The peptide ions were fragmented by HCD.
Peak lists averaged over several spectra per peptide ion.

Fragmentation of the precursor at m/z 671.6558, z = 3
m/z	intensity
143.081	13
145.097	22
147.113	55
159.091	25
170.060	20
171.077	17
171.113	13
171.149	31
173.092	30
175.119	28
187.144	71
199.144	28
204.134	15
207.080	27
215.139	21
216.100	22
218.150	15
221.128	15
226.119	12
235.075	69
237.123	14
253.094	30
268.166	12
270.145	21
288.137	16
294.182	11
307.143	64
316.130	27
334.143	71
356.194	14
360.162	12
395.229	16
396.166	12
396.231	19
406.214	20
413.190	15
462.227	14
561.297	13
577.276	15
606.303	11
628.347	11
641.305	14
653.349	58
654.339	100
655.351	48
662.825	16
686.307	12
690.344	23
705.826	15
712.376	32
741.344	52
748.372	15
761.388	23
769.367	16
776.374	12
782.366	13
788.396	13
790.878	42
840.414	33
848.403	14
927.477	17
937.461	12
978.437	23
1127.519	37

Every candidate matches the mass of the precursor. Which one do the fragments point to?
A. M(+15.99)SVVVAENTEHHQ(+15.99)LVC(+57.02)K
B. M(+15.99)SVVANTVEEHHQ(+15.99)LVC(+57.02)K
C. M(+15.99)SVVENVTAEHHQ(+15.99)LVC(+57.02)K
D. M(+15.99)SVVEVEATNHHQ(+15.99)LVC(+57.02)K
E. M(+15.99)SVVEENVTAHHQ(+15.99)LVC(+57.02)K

M(+15.99)SVVVAENTEHHQ(+15.99)LVC(+57.02)K, option A. Tally of matched b and y ions: 11 for A, 8 for B, 8 for C, 8 for D and 8 for E.

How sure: near certain
Peak assignments: {"147.113": "y1", "307.143": "y2", "406.214": "y3", "937.461": "y7", "641.305": "y10^2", "705.826": "y11^2", "741.344": "y12^2", "790.878": "y13^2", "840.414": "y14^2", "235.075": "b2", "334.143": "b3", "782.366": "y13-17^2", "171.077": "b2-64", "270.145": "b3-64", "316.130": "b3-18", "207.080": "a2"}